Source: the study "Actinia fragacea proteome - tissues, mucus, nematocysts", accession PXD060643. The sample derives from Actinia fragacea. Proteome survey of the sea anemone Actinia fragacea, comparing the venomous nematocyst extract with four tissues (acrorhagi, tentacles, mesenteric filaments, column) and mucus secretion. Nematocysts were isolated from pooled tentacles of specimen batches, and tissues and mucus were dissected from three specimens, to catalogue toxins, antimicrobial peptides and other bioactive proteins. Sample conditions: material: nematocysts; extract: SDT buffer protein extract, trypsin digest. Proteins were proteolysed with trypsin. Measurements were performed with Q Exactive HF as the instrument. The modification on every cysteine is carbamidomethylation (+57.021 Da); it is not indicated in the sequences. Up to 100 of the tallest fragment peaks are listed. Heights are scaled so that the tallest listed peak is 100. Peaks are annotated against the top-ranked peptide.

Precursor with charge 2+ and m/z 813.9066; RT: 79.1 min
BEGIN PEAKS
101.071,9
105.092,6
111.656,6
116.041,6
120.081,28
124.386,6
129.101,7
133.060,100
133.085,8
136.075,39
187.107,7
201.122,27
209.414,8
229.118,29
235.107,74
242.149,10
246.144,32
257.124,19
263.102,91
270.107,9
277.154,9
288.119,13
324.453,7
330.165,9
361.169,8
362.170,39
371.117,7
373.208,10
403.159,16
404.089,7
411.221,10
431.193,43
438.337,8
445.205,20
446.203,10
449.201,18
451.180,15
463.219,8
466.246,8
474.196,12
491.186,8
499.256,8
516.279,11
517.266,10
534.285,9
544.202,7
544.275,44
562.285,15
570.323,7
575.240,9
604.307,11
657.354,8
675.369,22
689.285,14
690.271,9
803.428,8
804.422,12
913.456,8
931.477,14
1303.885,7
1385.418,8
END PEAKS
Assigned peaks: y1 +N at 133.060, y2 +L at 246.144, y3 +D at 361.169, b2 +DF at 263.102, b3 +V at 362.170, b4 +S at 449.201, b5 +L at 562.285, b6 +L at 675.369, b7 +Q at 803.428, b8 +Q at 931.477, y2-NH3 at 229.118, b4-H2O at 431.193, b5-H2O at 544.275, b6-H2O at 657.354, a2 at 235.107, internal VS at 187.107, internal SL at 201.122, internal LQ at 242.149, internal QQ at 257.124, internal ATD-H2O at 270.107, internal ATD at 288.119, internal TDL at 330.165, internal YATD at 451.180, imm(Q) at 101.071, imm(F) at 120.081, imm(Y) at 136.075
What it could be:
1) DFVSLLQQYATDLN	0.99
Modified residues: none | Elemental formula: C73H111N17O25 | Mass error: +3.0 ppm | Matched intensity: 70% | Cleavages seen: 10 of 13 | Stretches of unproven order: D1-F2, Y9-T11